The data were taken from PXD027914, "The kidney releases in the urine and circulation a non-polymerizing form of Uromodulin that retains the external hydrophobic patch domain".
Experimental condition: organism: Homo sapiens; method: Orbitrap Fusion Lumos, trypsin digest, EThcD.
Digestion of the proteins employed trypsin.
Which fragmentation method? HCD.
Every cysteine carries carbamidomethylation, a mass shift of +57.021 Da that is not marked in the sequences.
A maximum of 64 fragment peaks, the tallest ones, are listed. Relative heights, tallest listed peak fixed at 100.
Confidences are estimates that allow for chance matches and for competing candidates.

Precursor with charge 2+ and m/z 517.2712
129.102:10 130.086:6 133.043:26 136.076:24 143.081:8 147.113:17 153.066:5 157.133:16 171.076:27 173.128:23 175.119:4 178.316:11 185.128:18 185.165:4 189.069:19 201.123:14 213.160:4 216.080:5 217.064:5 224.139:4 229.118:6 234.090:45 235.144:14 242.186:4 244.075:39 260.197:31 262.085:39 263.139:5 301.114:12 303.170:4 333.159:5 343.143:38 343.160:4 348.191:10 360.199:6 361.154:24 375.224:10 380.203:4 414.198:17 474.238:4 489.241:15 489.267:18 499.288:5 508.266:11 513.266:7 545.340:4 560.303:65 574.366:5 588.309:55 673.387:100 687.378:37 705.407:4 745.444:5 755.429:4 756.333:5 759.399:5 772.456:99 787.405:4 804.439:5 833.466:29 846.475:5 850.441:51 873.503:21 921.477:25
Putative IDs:
1) CTVLANDLK - 99%
Modified residues: only the fixed ones; Error: +0.5 ppm; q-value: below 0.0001; Precursor neutral mass: 1032.528 Da
Matched peaks:
147.113	y_1
260.197	y_2
375.224	y_3
489.267	y_4
560.303	y_5
673.387	y_6
772.456	y_7
873.503	y_8
262.085	b_2
361.154	b_3
474.238	b_4
129.102	y_1-H2O
130.086	y_1-NH3
242.186	y_2-H2O
755.429	y_7-NH3
244.075	b_2-H2O
343.143	b_3-H2O
756.333	b_7-H2O
133.043	a_1
234.090	a_2
333.159	a_3
508.266	p-H2O^2
173.128	internal TV-CO
185.165	internal VL-CO
201.123	internal TV
213.160	internal VL
229.118	internal DL
301.114	internal AND
343.160	internal NDL
414.198	internal LAND
Further peaks fit a co-eluting peptide: IAYVVENAR (2+), giving y_1 175.119, b_2 185.128, b_3 348.191, y_3 360.199, y_4 489.241, y_5 588.309, y_6 687.378, y_7 850.441, y_8 921.477